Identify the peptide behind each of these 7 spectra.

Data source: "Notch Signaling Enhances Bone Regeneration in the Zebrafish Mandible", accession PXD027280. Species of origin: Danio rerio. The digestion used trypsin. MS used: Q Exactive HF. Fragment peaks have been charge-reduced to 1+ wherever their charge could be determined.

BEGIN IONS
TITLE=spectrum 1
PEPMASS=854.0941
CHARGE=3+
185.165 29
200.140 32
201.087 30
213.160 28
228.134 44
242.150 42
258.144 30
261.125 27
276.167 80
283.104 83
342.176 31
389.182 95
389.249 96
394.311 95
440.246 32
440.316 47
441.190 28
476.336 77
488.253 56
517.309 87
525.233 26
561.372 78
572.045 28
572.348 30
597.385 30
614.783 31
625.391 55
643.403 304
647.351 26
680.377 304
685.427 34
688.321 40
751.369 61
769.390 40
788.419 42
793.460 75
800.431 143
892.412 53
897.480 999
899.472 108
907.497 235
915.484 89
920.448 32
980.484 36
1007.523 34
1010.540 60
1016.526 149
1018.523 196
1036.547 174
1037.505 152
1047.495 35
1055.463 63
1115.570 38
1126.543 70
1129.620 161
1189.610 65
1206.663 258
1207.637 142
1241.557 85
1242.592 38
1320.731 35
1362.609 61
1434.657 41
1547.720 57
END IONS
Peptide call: IGFGTTEGEYWLGLENLYQLTR
ID confidence: secure
Next best: n/a
Modifications: none; Elemental formula: C118H174N28O36; Mass error: -1.6 ppm; Bond coverage: 12 of 21; Protein: Microfibril-associated glycoprotein 4 isoform X1 (mfap4.8, R4GEQ7); Order not shown by the fragments: I1-G8, G13-L14, T21-R22
What each peak is: 276.167 = y2 | 389.249 = y3 | 517.309 = y4 | 680.377 = y5 | 793.460 = y6 | 907.497 = y7 | 1036.547 = y8 | 1206.663 = y10 | 899.472 = y14^2 | 892.412 = b9 | 1055.463 = b10 | 1241.557 = b11 | 1018.523 = y8-18 | 1189.610 = y10-17 | 688.321 = b7-18

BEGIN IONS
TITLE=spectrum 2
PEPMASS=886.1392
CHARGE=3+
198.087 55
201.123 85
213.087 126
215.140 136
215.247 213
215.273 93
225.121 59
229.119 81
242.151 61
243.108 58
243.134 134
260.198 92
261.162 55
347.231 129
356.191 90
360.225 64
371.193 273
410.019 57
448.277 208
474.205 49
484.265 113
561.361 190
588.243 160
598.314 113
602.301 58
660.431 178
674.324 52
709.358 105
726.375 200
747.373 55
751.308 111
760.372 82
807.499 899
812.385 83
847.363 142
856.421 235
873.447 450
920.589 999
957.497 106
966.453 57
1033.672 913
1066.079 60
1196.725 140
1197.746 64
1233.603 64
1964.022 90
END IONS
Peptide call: LEQLNQFPDFNNYLIFVLTSLK
ID confidence: secure
Next best: n/a
Modifications: none; Elemental formula: C126H190N28O35; Mass error: +0.4 ppm; Bond coverage: 14 of 21; Protein: Transportin-2 (tnpo2b, A0A8M9PNK8); Order not shown by the fragments: L1-E2, L4-N5, P8-N12, L21-K22
What each peak is: 260.198 = y2 | 347.231 = y3 | 448.277 = y4 | 561.361 = y5 | 660.431 = y6 | 807.499 = y7 | 920.589 = y8 | 1033.672 = y9 | 1196.725 = y10 | 243.134 = b2 | 371.193 = b3 | 598.314 = b5 | 726.375 = b6 | 873.447 = b7 | 957.497 = y16-17^2 | 225.121 = b2-18 | 709.358 = b6-17 | 856.421 = b7-17 | 215.140 = a2 | 201.123 = internal SL | 213.087 = internal PD | 242.151 = internal QL | 243.108 = internal NQ | 261.162 = internal IF | 356.191 = internal QLN | 588.243 = internal PDFNN | 751.308 = internal PDFNNY

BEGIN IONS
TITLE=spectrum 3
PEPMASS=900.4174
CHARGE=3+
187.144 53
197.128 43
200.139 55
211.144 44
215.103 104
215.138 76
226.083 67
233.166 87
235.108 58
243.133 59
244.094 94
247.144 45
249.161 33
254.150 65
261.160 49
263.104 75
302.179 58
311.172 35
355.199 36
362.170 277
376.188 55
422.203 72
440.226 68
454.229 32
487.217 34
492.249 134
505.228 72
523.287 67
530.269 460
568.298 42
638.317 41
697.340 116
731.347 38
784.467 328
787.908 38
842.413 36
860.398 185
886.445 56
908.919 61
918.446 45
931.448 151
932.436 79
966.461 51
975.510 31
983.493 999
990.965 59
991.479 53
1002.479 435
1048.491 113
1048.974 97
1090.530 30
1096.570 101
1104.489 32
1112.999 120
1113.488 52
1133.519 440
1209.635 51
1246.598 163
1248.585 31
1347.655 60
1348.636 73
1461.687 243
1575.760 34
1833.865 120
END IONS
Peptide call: VDFLEDFGSDINTLMAAYEQHQR
ID confidence: secure
Next best: n/a
Modifications: none; Elemental formula: C118H175N31O40S; Mass error: -1.1 ppm; Bond coverage: 15 of 22; Protein: Pre-mRNA-processing factor 39 (prpf39, Q1JPZ7); Order not shown by the fragments: V1-D2, G8-I11, Q20-R23
What each peak is: 568.298 = y4 | 697.340 = y5 | 860.398 = y6 | 931.448 = y7 | 1002.479 = y8 | 1133.519 = y9 | 1246.598 = y10 | 1347.655 = y11 | 1461.687 = y12 | 731.347 = y12^2 | 1833.865 = y16 | 990.965 = y17^2 | 1048.491 = y18^2 | 1112.999 = y19^2 | 215.103 = b2 | 362.170 = b3 | 908.919 = y16-17^2 | 1104.489 = y19-17^2 | 376.188 = internal DFL | 505.228 = internal DFLE

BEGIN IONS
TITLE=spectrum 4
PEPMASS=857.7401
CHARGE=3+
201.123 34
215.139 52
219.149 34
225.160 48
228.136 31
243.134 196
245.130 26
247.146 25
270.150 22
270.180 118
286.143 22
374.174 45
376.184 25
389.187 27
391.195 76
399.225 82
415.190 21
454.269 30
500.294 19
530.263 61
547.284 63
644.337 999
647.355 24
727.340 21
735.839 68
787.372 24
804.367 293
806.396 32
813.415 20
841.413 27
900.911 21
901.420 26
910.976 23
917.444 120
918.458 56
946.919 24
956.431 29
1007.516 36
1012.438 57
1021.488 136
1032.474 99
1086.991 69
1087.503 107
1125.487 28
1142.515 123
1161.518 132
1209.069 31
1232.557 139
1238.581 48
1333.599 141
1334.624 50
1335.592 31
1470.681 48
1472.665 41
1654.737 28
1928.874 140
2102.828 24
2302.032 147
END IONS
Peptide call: GVIEMLEESLHTAEDLC(cam)PGVTDR
ID confidence: secure
Next best: n/a
Modifications: carbamidomethylation on C17; Elemental formula: C107H175N29O40S2; Mass error: -0.3 ppm; Bond coverage: 15 of 22; Protein: non-specific serine/threonine protein kinase (stk26, B1WB98); Order not shown by the fragments: G1-I3, S9-L10, G19-V20, T21-R23
What each peak is: 391.195 = y3 | 547.284 = y5 | 644.337 = y6 | 804.367 = y7 | 917.444 = y8 | 1032.474 = y9 | 1161.518 = y10 | 1232.557 = y11 | 1333.599 = y12 | 1470.681 = y13 | 735.839 = y13^2 | 1928.874 = y17 | 1021.488 = y18^2 | 1086.991 = y19^2 | 2302.032 = y20 | 270.180 = b3 | 399.225 = b4 | 530.263 = b5 | 901.420 = b8 | 1654.737 = b15 | 374.174 = y3-17 | 956.431 = y17-17^2 | 1142.515 = y20-18^2 | 201.123 = internal SL | 215.139 = internal IE-28 | 243.134 = internal IE | 245.130 = internal ML

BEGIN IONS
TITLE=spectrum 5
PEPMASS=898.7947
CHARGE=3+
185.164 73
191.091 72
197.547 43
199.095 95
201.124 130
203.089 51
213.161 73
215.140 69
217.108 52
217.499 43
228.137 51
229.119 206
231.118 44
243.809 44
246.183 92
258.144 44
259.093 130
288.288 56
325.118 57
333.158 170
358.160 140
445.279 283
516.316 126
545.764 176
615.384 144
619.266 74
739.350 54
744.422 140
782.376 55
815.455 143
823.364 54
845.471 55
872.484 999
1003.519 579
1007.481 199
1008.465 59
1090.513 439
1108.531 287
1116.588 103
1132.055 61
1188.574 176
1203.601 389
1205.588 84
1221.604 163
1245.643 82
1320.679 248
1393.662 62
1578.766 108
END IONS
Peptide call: GPGTSFEFALTIVEELMGAEVAAQVK
ID confidence: secure
Next best: n/a
Modifications: none; Elemental formula: C121H192N28O39S; Mass error: +0.0 ppm; Bond coverage: 15 of 25; Protein: Parkinson disease protein 7 homolog (park7, Q5XJ36); Order not shown by the fragments: G1-F8, A9-L10, A23-Q24, V25-K26
What each peak is: 246.183 = y2 | 445.279 = y4 | 516.316 = y5 | 615.384 = y6 | 744.422 = y7 | 815.455 = y8 | 872.484 = y9 | 1003.519 = y10 | 1116.588 = y11 | 1245.643 = y12 | 823.364 = b8 | 1007.481 = b10 | 1108.531 = b11 | 1221.604 = b12 | 1320.679 = b13 | 1578.766 = b15 | 1090.513 = b11-18 | 1203.601 = b12-18 | 185.164 = internal IV-28 | 201.124 = internal VE-28 | 213.161 = internal IV | 215.140 = internal LT | 229.119 = internal VE | 259.093 = internal EE | 358.160 = internal VEE

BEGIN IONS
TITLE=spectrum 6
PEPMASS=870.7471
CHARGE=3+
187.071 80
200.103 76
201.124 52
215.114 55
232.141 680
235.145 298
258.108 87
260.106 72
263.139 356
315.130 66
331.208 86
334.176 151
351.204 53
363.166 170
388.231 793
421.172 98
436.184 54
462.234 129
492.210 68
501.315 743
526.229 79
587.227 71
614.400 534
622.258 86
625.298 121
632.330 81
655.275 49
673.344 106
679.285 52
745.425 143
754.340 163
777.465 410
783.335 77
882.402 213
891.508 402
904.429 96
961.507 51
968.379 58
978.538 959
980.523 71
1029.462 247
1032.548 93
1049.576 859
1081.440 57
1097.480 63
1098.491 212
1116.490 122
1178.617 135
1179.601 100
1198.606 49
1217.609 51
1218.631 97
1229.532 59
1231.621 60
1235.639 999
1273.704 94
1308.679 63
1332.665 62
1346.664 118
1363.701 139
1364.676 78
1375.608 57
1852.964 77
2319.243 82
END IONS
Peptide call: VYAQYEQFSMQGEASNYILGVGR
ID confidence: secure
Next best: n/a
Modifications: none; Elemental formula: C116H172N30O37S; Mass error: -1.0 ppm; Bond coverage: 20 of 22; Protein: Fibrinogen beta chain (fgb, Q6NYE1); Order not shown by the fragments: V1-Y2, G22-R23
What each peak is: 232.141 = y2 | 331.208 = y3 | 388.231 = y4 | 501.315 = y5 | 614.400 = y6 | 777.465 = y7 | 891.508 = y8 | 978.538 = y9 | 1049.576 = y10 | 1178.617 = y11 | 1235.639 = y12 | 1363.701 = y13 | 263.139 = b2 | 334.176 = b3 | 462.234 = b4 | 625.298 = b5 | 754.340 = b6 | 882.402 = b7 | 1029.462 = b8 | 1116.490 = b9 | 1375.608 = b11 | 215.114 = y2-17 | 961.507 = y9-17 | 1032.548 = y10-17 | 1346.664 = y13-17 | 673.344 = y13-18^2 | 1098.491 = b9-18 | 1229.532 = b10-18 | 235.145 = a2 | 187.071 = internal GE | 200.103 = internal AQ | 258.108 = internal EQ | 260.106 = internal MQ | 315.130 = internal QGE | 363.166 = internal YAQ | 421.172 = internal QYE | 436.184 = internal ASNY | 492.210 = internal AQYE | 526.229 = internal YAQY

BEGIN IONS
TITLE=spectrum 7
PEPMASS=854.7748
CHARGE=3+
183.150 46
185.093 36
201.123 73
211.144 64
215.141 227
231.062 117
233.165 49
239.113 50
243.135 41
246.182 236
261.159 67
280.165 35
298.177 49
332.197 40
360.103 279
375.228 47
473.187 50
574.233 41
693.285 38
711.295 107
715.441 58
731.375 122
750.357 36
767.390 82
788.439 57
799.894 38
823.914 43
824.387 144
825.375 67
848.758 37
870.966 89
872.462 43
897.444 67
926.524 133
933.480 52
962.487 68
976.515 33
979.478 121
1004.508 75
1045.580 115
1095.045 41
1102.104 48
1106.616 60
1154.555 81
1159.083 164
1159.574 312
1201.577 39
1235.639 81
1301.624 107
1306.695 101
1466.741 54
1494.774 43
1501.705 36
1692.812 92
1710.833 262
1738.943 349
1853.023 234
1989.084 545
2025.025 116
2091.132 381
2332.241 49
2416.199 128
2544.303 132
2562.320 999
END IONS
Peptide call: DDELTHLYTLILRPDQTYEVK
ID confidence: secure
Next best: n/a
Modifications: none; Elemental formula: C115H180N28O38; Mass error: +0.5 ppm; Bond coverage: 15 of 20; Protein: Calreticulin (calr3a, Q6PE26); Order not shown by the fragments: T9-L10, I11-R13, P14-D15
What each peak is: 246.182 = y2 | 375.228 = y3 | 767.390 = y6 | 979.478 = y8 | 788.439 = y13^2 | 1738.943 = y14 | 926.524 = y15^2 | 1989.084 = y16 | 1045.580 = y17^2 | 1102.104 = y18^2 | 2332.241 = y19 | 231.062 = b2 | 360.103 = b3 | 473.187 = b4 | 574.233 = b5 | 711.295 = b6 | 824.387 = b7 | 1201.577 = b10 | 962.487 = b16^2 | 2025.025 = b17 | 1159.083 = b19^2 | 2416.199 = b20 | 750.357 = y6-17 | 693.285 = b6-18 | 1004.508 = b17-17^2 | 848.758 = parent-18^3 | 2562.320 = parent | 215.141 = internal LT | 239.113 = internal TH | 243.135 = internal EL | 1159.574 = b19^2 isotope